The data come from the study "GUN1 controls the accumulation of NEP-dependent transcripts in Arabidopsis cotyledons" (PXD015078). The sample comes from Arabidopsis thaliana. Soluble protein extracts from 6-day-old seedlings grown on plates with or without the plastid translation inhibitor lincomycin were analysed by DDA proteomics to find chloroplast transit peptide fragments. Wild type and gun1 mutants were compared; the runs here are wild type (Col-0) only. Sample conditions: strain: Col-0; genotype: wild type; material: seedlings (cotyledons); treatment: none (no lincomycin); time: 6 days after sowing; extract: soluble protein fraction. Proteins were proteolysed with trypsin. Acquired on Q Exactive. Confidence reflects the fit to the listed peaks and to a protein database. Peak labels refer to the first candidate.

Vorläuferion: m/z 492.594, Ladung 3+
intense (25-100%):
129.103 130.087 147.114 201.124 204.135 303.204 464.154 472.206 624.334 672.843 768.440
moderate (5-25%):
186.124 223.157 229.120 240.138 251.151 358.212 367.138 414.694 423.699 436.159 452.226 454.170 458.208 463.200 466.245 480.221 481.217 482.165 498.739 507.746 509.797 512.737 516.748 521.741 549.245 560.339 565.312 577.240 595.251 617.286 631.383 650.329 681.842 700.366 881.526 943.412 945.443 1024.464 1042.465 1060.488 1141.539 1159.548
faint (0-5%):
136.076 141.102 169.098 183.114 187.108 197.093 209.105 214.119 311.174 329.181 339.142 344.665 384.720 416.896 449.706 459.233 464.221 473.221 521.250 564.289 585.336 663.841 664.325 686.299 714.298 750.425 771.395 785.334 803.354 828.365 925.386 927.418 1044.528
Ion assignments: 147.114 y1 +K; 204.135 y2 +G; 303.204 y3 +V; 560.339 y6 +GTV; 631.383 y7 +A; 768.440 y8 +H; 384.720 y8^2; 881.526 y9 +I; 509.797 y10^2 +H; 624.334 y13^2 +GGD; 681.842 y14^2 +S[Formyl]; 229.120 b2 +LS[Formyl]; 595.251 b6; 129.103 y1-H2O; 130.087 y1-NH3; 186.124 y2-H2O; 187.108 y2-NH3; 750.425 y8-H2O; 672.843 y14-H2O^2; 577.240 b6-H2O; 201.124 a2; 209.105 internal HA; 223.157 internal HI-CO; 251.151 internal HI; 367.138 internal GGDH
Likeliest peptide: LS[Formyl]GGDHIHAGTVVGK, 70%; alternatively [Formyl]-LSGGDHIHAGTVVGK, 15%
The peaks do not settle the modification site.
Taxon: Arabidopsis thaliana | Observed mass: 1474.760 Da